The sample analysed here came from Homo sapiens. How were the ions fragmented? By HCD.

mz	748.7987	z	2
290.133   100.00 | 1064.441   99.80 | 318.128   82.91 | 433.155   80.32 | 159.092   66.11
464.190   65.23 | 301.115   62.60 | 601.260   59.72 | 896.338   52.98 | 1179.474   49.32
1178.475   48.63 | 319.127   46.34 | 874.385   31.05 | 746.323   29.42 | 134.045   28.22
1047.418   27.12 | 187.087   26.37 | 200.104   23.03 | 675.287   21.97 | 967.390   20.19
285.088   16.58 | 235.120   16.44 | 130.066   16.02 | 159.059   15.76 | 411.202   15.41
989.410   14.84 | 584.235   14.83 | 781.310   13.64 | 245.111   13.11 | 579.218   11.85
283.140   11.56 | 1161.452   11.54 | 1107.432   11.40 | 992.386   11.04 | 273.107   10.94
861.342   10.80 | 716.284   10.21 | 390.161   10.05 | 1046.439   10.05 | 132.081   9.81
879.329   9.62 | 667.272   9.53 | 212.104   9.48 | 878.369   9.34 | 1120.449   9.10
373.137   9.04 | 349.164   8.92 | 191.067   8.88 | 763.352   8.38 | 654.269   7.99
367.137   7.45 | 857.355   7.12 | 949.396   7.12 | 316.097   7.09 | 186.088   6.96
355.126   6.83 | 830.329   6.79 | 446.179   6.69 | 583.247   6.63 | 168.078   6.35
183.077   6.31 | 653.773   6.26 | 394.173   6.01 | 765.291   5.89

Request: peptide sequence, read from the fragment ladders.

In neutral form, the 2+ precursor at m/z 748.7987 has a mass of 1495.583 Da.

y ladder as read from the C-terminus, with water plus a proton (19.018) as the base:
y1 134.045: +115.027 = D
y2 191.067: +57.022 = G
y3 319.127: +128.060 = Q
y4 390.161: +71.034 = A
y6 601.260: +211.099 = possibly N + P
y7 716.284: +115.024 = D
y8 830.329: +114.045 = N
y9 967.390: +137.061 = H
y10 1064.441: +97.051 = P
y11 1179.474: +115.033 = D
From the last y ion to the whole peptide (MH+): 317.12 = possibly M + W

Start at 1.007 (a proton) and follow the b series from the N-terminus:
b2 318.128: +317.121 = possibly M + W
b3 433.155: +115.027 = D
b5 667.272: +234.117 = possibly A + Y, or F + S, or H + P
b6 781.310: +114.038 = N
b7 896.338: +115.028 = D
b9 1107.432: +211.094 = possibly N + P
b10 1178.475: +71.043 = A
From the final b ion to the whole peptide (MH+ minus water): 300.10 = possibly H + Y, or N + W

Sequence with mass gaps: [317.121 Da]DPHND[211.094 Da]AQGD.

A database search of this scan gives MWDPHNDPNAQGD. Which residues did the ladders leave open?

The gap of 317.121 is MW, calculated 317.120.
The gap of 211.094 is PN, calculated 211.096.
Total: 1495.579 Da calculated, 1495.583 Da from the precursor.

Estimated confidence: 99%
Peak identities: y1 134.045, Imm-W 159.092, int. NA 186.088, y2 191.067, int. AQ 200.104, int. PN 212.104, int. PH 235.120, int. PNA 283.140, a2 290.133, y3-H2O 301.115, b2 318.128, y3 319.127, int. PHN 349.164, int. HND 367.137, y4-NH3 373.137, y4 390.161, int. PNAQ 411.202, b3 433.155, int. DPHN 464.190, y6-H2O 583.247, y6-NH3 584.235, y6 601.260, b11 2+ 653.773, b11 2+ 13C 654.269, b5 667.272, int. PHNDPN 675.287, y7 716.284, b6 781.310, y8 830.329, b7 896.338, y9 967.390, y10-H2O 1046.439, y10-NH3 1047.418, y10 1064.441, b9 1107.432, b10-NH3 1161.452, b10 1178.475, y11 1179.474